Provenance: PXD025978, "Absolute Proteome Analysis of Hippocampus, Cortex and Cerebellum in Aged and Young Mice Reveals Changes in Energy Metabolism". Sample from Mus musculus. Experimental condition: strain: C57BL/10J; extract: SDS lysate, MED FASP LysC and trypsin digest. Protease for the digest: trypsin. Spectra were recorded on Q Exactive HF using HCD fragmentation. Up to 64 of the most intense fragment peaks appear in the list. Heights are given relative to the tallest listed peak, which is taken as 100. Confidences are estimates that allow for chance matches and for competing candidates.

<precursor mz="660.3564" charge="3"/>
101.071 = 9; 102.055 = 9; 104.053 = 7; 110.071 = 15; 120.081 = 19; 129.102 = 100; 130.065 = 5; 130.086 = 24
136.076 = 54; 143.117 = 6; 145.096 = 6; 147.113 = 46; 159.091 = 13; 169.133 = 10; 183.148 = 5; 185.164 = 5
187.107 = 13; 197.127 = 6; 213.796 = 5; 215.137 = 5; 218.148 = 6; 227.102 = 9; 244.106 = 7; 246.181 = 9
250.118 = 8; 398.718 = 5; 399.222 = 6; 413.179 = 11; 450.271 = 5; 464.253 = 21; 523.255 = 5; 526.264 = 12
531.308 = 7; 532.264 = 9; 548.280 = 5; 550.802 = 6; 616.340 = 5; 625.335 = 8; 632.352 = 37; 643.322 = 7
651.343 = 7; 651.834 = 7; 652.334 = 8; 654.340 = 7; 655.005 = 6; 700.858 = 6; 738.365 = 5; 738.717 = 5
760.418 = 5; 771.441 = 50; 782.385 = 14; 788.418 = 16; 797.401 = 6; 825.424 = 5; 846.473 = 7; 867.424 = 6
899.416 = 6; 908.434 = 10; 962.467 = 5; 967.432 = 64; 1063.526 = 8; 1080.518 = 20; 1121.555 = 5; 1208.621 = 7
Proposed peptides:
* NYIRTCTDIKPEWLVK [probable]
Modifications: none
Chemical formula: C90H143N23O25S
Precursor mass error: +6.4 ppm
Explained intensity: 52%
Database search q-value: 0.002
From protein: ATP-dependent RNA helicase DHX15 (Dhx15, O35286)
Organism: Mus musculus
Measured neutral mass: 1978.047 Da
Residues the ladder does not order: N1-D8, P11-L14
Fragment matches:
101.071 = 9 = n/a; 102.055 = 9 = imm. E; 104.053 = 7 = n/a; 110.071 = 15 = n/a; 120.081 = 19 = n/a; 129.102 = 100 = y1-H2O; 130.065 = 5 = n/a; 130.086 = 24 = y1-NH3
136.076 = 54 = imm. Y; 143.117 = 6 = n/a; 145.096 = 6 = n/a; 147.113 = 46 = y1; 159.091 = 13 = imm. W; 169.133 = 10 = n/a; 183.148 = 5 = n/a; 185.164 = 5 = n/a
187.107 = 13 = n/a; 197.127 = 6 = n/a; 213.796 = 5 = n/a; 215.137 = 5 = n/a; 218.148 = 6 = n/a; 227.102 = 9 = n/a; 244.106 = 7 = n/a; 246.181 = 9 = y2
250.118 = 8 = a2; 398.718 = 5 = n/a; 399.222 = 6 = n/a; 413.179 = 11 = n/a; 450.271 = 5 = y7^2+; 464.253 = 21 = n/a; 523.255 = 5 = n/a; 526.264 = 12 = internal-PEWL
531.308 = 7 = n/a; 532.264 = 9 = n/a; 548.280 = 5 = n/a; 550.802 = 6 = n/a; 616.340 = 5 = n/a; 625.335 = 8 = internal-PEWLV; 632.352 = 37 = n/a; 643.322 = 7 = n/a
651.343 = 7 = n/a; 651.834 = 7 = n/a; 652.334 = 8 = n/a; 654.340 = 7 = n/a; 655.005 = 6 = n/a; 700.858 = 6 = n/a; 738.365 = 5 = n/a; 738.717 = 5 = n/a
760.418 = 5 = n/a; 771.441 = 50 = y6; 782.385 = 14 = n/a; 788.418 = 16 = n/a; 797.401 = 6 = n/a; 825.424 = 5 = n/a; 846.473 = 7 = n/a; 867.424 = 6 = n/a
899.416 = 6 = n/a; 908.434 = 10 = n/a; 962.467 = 5 = n/a; 967.432 = 64 = b8; 1063.526 = 8 = n/a; 1080.518 = 20 = b9; 1121.555 = 5 = n/a; 1208.621 = 7 = b10